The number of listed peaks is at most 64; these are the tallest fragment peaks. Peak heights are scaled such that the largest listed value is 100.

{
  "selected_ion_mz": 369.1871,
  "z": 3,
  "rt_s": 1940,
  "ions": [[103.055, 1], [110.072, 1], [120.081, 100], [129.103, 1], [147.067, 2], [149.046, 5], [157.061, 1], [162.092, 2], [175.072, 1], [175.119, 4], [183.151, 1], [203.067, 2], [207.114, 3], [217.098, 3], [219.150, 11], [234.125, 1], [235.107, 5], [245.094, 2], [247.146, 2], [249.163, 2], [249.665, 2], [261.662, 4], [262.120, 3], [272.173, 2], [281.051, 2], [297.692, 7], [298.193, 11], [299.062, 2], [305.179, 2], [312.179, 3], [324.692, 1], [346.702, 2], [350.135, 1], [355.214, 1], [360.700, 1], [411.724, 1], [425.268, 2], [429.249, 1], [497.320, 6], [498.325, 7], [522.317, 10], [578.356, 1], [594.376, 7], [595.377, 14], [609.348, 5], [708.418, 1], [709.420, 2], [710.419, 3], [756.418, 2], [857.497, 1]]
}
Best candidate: FSDFSPLHR
Confidence in the match: high, 99%
Molecular formula: C51H72N14O14
Calculated mass: 1104.5352 Da
Precursor mass error: +3.8 ppm
Cleavages seen: 7 of 8
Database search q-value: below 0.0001
Interpreted peaks: 120.081 = immonium F | 522.317 = y4+ | 235.107 = b2+ | 609.348 = y5+ | 175.119 = y1+ | 261.662 = y4++ | 217.098 = b2-H2O+ | 312.179 = y2+ | 207.114 = a2+ | 425.268 = y3+ | 756.418 = y6+ | 203.067 = internal SD | 305.179 = y5++ | 350.135 = b3+ | 110.072 = immonium H | 175.072 = internal SD-CO

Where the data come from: Species: Saccharomyces cerevisiae. Sample conditions: material: mitochondria; genotype: fmp40 deletion; method: Orbitrap Exploris 480, DDA positive mode. The digest was prepared with trypsin. Fragmentation type: HCD.